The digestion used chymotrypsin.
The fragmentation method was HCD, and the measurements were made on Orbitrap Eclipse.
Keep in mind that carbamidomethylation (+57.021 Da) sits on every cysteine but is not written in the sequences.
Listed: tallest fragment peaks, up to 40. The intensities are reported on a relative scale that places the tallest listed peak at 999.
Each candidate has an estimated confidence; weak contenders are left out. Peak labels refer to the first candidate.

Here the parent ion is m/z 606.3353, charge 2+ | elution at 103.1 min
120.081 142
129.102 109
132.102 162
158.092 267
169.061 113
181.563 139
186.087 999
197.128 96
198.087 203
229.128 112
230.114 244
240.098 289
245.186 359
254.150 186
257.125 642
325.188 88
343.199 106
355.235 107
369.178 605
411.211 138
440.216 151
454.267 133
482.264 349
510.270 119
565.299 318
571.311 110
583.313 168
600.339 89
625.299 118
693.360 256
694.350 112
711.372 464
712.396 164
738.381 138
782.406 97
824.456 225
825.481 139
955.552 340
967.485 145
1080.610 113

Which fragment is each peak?
132.102 (y1 +L), 245.186 (y2 +L), 955.552 (y9), 186.087 (b2 +NA), 257.125 (b3 +A), 510.270 (b6 +PGV), 625.299 (b7 +D), 738.381 (b8 +L), 967.485 (b10 +TQ), 355.235 (y3-H2O), 1080.610 (y11-NH3), 169.061 (b2-NH3), 240.098 (b3-NH3), 158.092 (a2), 229.128 (a3), 230.114 (internal TQ), 254.150 (internal PGV), 325.188 (internal APGV), 343.199 (internal LTQ), 369.178 (internal PGVD), 482.264 (internal PGVDL), 583.313 (internal PGVDLT)

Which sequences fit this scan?
NAAPGVDLTQLL, probability 99%

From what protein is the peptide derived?
Keratin, type I cytoskeletal 10 (KRT10, P13645), residues 307 to 318.

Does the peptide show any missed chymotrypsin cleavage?
The enzyme failed to cut after L8 and L11, giving a count of 2.

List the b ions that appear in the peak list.
b2, b3, b6, b7, b8 and b10.